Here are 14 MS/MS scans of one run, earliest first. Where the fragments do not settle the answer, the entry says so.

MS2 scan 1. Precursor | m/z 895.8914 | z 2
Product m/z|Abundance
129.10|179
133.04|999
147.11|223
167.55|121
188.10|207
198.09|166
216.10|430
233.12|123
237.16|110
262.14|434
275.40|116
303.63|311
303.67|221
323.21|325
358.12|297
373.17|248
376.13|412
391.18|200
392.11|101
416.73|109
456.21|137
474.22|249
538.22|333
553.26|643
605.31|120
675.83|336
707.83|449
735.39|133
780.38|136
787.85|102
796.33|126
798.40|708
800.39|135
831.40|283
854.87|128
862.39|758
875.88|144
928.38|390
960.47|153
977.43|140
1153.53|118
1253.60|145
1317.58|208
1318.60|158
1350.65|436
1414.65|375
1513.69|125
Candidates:
1) NTC[+57.0215]PPKDDPQVM[+15.9949]EDK as its M+1 isotope	99%
What each peak is:
129.10 y1-H2O
133.04 C(cam) immonium
147.11 y1
188.10 a2
198.09 b2-H2O
216.10 b2
262.14 y2
323.21 internal-PPK
358.12 b3-H2O
373.17 y3-H2O
376.13 b3
391.18 y3
392.11 internal-M[+15.9949]ED
474.22 y4-CH4SO
538.22 y4
553.26 internal-PPKDD
675.83 y12-CH4SO^2
707.83 y12^2
787.85 y13^2
796.33 b7-NH3
862.39 y7
928.38 b8
1253.60 y11-CH4SO
1317.58 y11
1350.65 y12-CH4SO
1414.65 y12

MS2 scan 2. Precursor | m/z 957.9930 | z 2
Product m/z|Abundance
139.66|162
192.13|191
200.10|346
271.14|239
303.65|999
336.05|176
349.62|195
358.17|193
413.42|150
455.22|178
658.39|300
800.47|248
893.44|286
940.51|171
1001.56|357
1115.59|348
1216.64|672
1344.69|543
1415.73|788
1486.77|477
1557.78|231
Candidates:
1) SAAQAAAQTNSNAAGK[+57.0215]QLR	70%
What each peak is:
200.10 internal-AQ
271.14 internal-AAQ
358.17 b4
658.39 y5
800.47 y7
1001.56 y9
1115.59 y10
1216.64 y11
1344.69 y12
1415.73 y13
1486.77 y14
1557.78 y15

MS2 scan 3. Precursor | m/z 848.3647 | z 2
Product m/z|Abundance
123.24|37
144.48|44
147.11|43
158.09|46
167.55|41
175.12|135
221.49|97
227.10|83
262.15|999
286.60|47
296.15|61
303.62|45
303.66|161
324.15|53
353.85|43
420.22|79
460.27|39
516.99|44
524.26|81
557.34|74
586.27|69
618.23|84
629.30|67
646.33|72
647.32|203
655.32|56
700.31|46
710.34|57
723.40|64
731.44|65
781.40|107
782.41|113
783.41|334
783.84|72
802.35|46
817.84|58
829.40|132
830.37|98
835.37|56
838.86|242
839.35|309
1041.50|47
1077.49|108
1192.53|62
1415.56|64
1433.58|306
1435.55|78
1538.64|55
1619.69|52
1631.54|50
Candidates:
1) EC[+57.0215]GRDLEFSHSDSR as its M+1 isotope	85%
What each peak is:
158.09 y1-NH3
175.12 y1
262.15 y2
618.23 b5
835.37 y7
838.86 parent-H2O^2
839.35 parent-NH3^2
1077.49 y9
1192.53 y10
1415.56 b12-H2O
1433.58 b12

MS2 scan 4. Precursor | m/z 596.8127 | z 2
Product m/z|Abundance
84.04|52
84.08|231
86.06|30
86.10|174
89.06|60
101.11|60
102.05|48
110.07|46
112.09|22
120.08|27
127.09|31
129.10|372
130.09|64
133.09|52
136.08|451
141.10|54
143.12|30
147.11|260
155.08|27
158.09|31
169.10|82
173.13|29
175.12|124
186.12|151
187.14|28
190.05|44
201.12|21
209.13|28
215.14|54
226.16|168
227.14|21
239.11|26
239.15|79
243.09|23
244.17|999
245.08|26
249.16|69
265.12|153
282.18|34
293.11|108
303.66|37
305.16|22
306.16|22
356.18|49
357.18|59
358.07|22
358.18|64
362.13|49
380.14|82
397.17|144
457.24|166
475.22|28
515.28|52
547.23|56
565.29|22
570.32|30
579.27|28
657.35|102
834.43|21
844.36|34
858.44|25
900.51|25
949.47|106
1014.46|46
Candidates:
1) YESLK[+57.0215]GVDPK	75%
What each peak is:
84.04 E-H2O immonium
84.08 K-NH3 immonium
86.10 L/I immonium
101.11 K immonium
102.05 E immonium
129.10 y1-H2O
130.09 y1-NH3
136.08 Y immonium
147.11 y1
173.13 internal-SL-CO
201.12 internal-SL
226.16 y2-H2O
227.14 y2-NH3
244.17 y2
265.12 a2
293.11 b2
362.13 b3-H2O
380.14 b3
457.24 internal-K[+57.0215]GVD
475.22 b4-H2O
515.28 y5
834.43 b7
900.51 y8
949.47 b8

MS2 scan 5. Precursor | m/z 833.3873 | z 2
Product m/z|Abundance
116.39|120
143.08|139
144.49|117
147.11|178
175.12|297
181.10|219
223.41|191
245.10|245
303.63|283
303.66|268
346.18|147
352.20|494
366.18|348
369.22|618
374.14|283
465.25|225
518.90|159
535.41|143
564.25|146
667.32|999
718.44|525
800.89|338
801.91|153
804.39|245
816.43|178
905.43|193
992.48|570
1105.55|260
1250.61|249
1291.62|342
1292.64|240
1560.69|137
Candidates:
1) M[+15.9949]PEWLSTHPSHGNR as its M+1 isotope	99%
What each peak is:
175.12 y1
181.10 b2-CH4SO
245.10 b2
346.18 y3
374.14 b3
667.32 y6
800.89 parent-CH4SO^2
804.39 y7
905.43 y8
992.48 y9
1105.55 y10
1291.62 y11

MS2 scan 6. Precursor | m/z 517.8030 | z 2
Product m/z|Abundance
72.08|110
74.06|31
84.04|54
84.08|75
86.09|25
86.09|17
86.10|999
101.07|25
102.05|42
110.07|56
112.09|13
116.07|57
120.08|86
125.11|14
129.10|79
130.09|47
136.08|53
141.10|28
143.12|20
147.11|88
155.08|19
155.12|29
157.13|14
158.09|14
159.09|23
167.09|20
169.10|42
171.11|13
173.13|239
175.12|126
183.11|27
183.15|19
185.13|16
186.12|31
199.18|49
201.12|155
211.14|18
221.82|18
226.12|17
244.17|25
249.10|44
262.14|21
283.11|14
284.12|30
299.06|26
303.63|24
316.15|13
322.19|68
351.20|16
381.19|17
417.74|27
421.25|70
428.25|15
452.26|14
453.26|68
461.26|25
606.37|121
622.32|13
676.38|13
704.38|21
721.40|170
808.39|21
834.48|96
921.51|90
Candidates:
1) LSLDK[+57.0215]VFR	75%
What each peak is:
72.08 V immonium
86.10 L/I immonium
112.09 R-NH3 immonium
120.08 F immonium
158.09 y1-NH3
173.13 a2
175.12 y1
183.11 b2-H2O
201.12 b2
316.15 internal-SLD
322.19 y2
417.74 y6^2
421.25 y3
461.26 y7^2
606.37 y4
704.38 y5-NH3
721.40 y5
834.48 y6
921.51 y7

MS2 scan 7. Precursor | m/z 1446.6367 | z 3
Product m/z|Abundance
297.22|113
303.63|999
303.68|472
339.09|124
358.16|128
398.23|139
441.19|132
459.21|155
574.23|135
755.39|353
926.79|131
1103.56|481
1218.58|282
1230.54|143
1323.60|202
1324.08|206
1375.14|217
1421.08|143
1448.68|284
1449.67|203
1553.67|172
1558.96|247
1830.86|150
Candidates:
1) DELTDLDQSNVTEETPEGEEHHPVADTENKEN[+0.9840]EVEEVK as its M+2 isotope	30%
2) DELTDLDQSNVTEETPEGEEHHPVADTEN[+0.9840]KENEVEEVK as its M+2 isotope	30%
What each peak is (best match):
358.16 b3
459.21 b4
574.23 b5
1218.58 y10
1230.54 b11
1323.60 y23^2
1448.68 y12
1553.67 y27^2
1830.86 y16

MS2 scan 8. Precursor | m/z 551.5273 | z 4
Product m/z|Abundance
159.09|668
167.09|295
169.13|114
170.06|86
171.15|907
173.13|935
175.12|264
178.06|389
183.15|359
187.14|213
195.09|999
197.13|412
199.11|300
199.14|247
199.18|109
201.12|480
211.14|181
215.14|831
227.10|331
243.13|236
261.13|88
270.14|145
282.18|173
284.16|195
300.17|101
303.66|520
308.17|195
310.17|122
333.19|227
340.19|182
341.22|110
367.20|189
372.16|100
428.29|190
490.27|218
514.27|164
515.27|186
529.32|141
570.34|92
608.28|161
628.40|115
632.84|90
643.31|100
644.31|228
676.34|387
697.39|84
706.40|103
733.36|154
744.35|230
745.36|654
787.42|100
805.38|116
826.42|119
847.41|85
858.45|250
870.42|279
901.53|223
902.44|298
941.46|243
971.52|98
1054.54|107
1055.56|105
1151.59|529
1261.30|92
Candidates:
1) GHLENGHPELFHQLM[+15.9949]LWK as its M+1 isotope	80%
What each peak is:
159.09 W immonium
167.09 a2
195.09 b2
308.17 b3
333.19 y2
529.32 y4-CH4SO
608.28 b6
706.40 y5
805.38 b14^2
826.42 y13^2
971.52 y7

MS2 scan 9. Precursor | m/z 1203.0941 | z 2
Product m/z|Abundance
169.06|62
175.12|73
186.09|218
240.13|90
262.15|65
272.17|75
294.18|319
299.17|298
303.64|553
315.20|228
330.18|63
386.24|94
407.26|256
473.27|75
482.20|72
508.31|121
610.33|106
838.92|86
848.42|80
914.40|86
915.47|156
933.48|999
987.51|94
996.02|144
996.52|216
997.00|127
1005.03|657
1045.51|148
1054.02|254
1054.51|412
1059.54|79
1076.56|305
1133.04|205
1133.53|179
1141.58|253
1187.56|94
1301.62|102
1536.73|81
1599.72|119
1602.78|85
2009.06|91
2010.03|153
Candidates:
1) NALPPVLTTVNGQS[+79.9663]PPEHSAPAK	99%
What each peak is:
169.06 b2-NH3
186.09 b2
240.13 internal-APA
294.18 internal-PPV
299.17 b3
315.20 y3
386.24 y4
407.26 internal-LPPV
473.27 y5
508.31 internal-PPVLT
610.33 y6
915.47 y9-H2O
933.48 y9
997.00 b20-H3PO4^2
1005.03 y20-H3PO4^2
1045.51 y20-NH3^2
1054.02 y20^2
1301.62 y13-H3PO4
1599.72 y15
1602.78 y16-H3PO4
2009.06 y20-H3PO4

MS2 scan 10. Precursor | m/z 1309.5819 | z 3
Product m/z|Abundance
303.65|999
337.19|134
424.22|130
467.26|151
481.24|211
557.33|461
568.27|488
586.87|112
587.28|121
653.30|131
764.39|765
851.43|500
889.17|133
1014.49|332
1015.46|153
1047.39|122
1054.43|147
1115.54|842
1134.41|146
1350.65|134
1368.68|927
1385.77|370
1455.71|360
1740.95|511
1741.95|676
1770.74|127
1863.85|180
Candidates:
1) FTTSC[+57.0215]M[+15.9949]TGYSPQLQGLSSGGSGSYSPGVTYSPVSGYNK as its M+1 isotope	25%
2) FTTSC[+57.0215]M[+15.9949]TGYSPQLQ[+0.9840]GLSSGGSGSYSPGVTYSPVSGYNK	15%
3) FTTSC[+57.0215]M[+15.9949]TGYSPQ[+0.9840]LQGLSSGGSGSYSPGVTYSPVSGYNK	15%
A deamidated peptide is hard to tell from a heavier isotope of the unmodified one.
What each peak is (best match):
424.22 y3
467.26 internal-PQLQ
481.24 y4
568.27 y5
764.39 y7
851.43 y8
1014.49 y9
1047.39 b9-H2O
1115.54 y10
1134.41 b10-H2O
1368.68 y13
1455.71 y14

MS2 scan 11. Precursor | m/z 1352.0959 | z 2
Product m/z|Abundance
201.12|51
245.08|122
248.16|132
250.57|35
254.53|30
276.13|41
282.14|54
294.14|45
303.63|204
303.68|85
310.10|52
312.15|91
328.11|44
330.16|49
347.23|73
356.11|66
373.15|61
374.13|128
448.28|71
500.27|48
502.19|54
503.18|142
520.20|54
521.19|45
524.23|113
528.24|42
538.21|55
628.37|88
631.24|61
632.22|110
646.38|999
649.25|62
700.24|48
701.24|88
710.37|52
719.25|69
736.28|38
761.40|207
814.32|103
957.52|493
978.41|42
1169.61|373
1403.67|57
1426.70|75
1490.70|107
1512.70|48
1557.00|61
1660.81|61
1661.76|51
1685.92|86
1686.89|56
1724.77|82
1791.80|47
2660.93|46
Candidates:
1) QFDEESLESFSSM[+15.9949]PDPVDPTTVTK as its M+1 isotope	99%
What each peak is:
201.12 internal-SL
245.08 internal-DE
248.16 y2
276.13 b2
312.15 internal-DPV
330.16 internal-ESL
347.23 y3
373.15 b3-H2O
448.28 y4
502.19 b4-H2O
503.18 b4-NH3
520.20 b4
521.19 internal-FDEE
524.23 internal-PDPVD
628.37 y6-H2O
631.24 b5-H2O
632.22 b5-NH3
646.38 y6
649.25 b5
719.25 b6-NH3
736.28 b6
761.40 y7
957.52 y9
978.41 b8
1169.61 y11
1403.67 y13
1426.70 y14-CH4SO
1490.70 y14
1660.81 y16-CH4SO
1724.77 y16

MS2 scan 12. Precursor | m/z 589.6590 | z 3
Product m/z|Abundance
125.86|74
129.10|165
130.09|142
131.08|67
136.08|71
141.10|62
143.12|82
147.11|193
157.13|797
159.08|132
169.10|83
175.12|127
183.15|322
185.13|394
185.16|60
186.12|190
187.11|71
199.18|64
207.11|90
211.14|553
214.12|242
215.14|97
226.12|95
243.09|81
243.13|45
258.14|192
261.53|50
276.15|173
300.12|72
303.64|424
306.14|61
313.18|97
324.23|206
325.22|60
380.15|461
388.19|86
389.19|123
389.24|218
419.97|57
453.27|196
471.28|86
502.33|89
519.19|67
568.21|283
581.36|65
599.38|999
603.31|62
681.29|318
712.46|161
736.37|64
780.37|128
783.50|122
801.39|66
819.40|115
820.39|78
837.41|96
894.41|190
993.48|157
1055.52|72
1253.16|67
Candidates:
1) TGTGK[+57.0215]TFSFAIPLIEK	65%
2) [+57.0215]-TGTGKTFSFAIPLIEK	10%
Positional isomers that this scan does not fully resolve.
What each peak is (best match):
129.10 y1-H2O
130.09 y1-NH3
131.08 a2
147.11 y1
159.08 b2
258.14 y2-H2O
276.15 y2
324.23 internal-IPL
389.24 y3
453.27 internal-PLIE
502.33 y4
581.36 y5-H2O
599.38 y5
603.31 b6
712.46 y6
783.50 y7
819.40 b8-H2O
820.39 b8-NH3
837.41 b8
1055.52 b10

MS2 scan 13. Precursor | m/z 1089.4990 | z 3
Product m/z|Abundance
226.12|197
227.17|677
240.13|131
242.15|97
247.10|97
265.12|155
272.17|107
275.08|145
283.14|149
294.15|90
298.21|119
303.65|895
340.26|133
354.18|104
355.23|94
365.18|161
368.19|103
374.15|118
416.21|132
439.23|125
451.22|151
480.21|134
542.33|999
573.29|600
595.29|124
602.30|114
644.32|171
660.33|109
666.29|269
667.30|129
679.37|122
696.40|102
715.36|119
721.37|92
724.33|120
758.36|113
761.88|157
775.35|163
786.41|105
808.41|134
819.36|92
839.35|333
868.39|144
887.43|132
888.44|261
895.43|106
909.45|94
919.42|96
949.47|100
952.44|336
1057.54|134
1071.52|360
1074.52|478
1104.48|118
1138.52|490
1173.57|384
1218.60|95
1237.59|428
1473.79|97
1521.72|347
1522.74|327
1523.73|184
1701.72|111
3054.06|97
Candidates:
1) EYPPAHIEWLDDTSC[+57.0215]NVVWLDEM[+15.9949]TATR as its M+2 isotope	85%
What each peak is:
265.12 a2
595.29 y5
660.33 y6-CH4SO
724.33 y6
775.35 b13-H2O^2
839.35 y7
888.44 y8-CH4SO
952.44 y8
1074.52 y9-CH4SO
1138.52 y9
1218.60 b10-H2O
1237.59 y10

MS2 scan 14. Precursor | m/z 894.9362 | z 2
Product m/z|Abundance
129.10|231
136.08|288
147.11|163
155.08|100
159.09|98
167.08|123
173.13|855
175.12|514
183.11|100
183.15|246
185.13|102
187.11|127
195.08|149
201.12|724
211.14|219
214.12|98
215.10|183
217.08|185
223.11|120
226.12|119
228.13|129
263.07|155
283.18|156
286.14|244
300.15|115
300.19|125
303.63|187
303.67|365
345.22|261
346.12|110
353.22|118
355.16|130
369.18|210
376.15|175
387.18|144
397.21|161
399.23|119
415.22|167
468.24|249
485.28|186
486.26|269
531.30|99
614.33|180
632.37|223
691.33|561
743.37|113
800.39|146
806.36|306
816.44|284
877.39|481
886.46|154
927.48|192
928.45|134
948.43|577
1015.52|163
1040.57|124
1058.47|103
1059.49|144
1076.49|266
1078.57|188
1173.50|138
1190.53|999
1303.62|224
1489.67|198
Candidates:
1) SIVDAINQAADC[+57.0215]WGIR	99%
What each peak is:
159.09 W immonium
173.13 a2
175.12 y1
183.11 b2-H2O
185.13 internal-AI
187.11 internal-VD-CO
201.12 b2
215.10 internal-VD
228.13 internal-IN
286.14 internal-VDA
300.15 internal-DAI
300.19 b3
345.22 y3
397.21 b4-H2O
399.23 internal-IVDA
415.22 b4
468.24 b5-H2O
486.26 b5
531.30 y4
691.33 y5
806.36 y6
877.39 y7
948.43 y8
1058.47 y9-H2O
1076.49 y9
1173.50 y10-NH3
1190.53 y10
1303.62 y11
1489.67 y13

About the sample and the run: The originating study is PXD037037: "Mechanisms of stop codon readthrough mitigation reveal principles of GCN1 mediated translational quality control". Organisms in this study: Caenorhabditis elegans and Homo sapiens. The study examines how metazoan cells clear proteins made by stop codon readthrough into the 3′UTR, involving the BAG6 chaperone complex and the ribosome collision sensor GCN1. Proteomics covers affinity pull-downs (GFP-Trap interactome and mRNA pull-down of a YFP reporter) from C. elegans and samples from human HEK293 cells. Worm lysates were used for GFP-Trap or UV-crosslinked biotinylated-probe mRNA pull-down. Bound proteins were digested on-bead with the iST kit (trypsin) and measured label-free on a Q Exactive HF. Peptides were produced with trypsin as the protease. Acquisition: HCD on Q Exactive HF.